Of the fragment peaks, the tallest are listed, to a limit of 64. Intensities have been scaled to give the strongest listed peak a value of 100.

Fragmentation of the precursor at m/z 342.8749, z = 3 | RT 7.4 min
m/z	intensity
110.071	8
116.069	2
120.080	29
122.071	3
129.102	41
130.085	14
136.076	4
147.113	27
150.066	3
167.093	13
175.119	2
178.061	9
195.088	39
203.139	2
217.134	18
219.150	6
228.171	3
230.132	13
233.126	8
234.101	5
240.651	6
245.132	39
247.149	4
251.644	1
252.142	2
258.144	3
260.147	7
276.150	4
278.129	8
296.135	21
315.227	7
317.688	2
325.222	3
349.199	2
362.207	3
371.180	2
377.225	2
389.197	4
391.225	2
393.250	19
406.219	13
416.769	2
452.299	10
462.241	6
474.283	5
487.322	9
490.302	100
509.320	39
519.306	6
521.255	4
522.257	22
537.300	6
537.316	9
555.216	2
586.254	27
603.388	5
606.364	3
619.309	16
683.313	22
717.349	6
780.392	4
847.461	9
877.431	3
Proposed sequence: GHTKIPFVK
Estimated probability: 0.99
Formula: C49H79N13O11; Precursor mass error: +0.7 ppm; Cleavages seen: 7 of 8; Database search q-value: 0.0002; Order taken from the database: G1-H2
Marked peaks:
110.071	8	immonium H
116.069	2	n/a
120.080	29	immonium F
122.071	3	n/a
129.102	41	y1-H2O+
130.085	14	y1-NH3+
136.076	4	n/a
147.113	27	y1+
150.066	3	n/a
167.093	13	a2+
175.119	2	n/a
178.061	9	n/a
195.088	39	b2+
203.139	2	n/a
217.134	18	n/a
219.150	6	n/a
228.171	3	y2-H2O+
230.132	13	n/a
233.126	8	n/a
234.101	5	n/a
240.651	6	n/a
245.132	39	n/a
247.149	4	n/a
251.644	1	n/a
252.142	2	n/a
258.144	3	n/a
260.147	7	n/a
276.150	4	n/a
278.129	8	b3-H2O+
296.135	21	b3+
315.227	7	n/a
317.688	2	b6++
325.222	3	n/a
349.199	2	n/a
362.207	3	n/a
371.180	2	n/a
377.225	2	n/a
389.197	4	n/a
391.225	2	b7++
393.250	19	y3+
406.219	13	b4-H2O+
416.769	2	y7++
452.299	10	n/a
462.241	6	n/a
474.283	5	n/a
487.322	9	n/a
490.302	100	y4+
509.320	39	a5+
519.306	6	b5-H2O+
521.255	4	n/a
522.257	22	n/a
537.300	6	n/a
537.316	9	b5+
555.216	2	n/a
586.254	27	n/a
603.388	5	y5+
606.364	3	n/a
619.309	16	n/a
683.313	22	n/a
717.349	6	n/a
780.392	4	n/a
847.461	9	n/a
877.431	3	n/a

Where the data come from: The protease used was trypsin.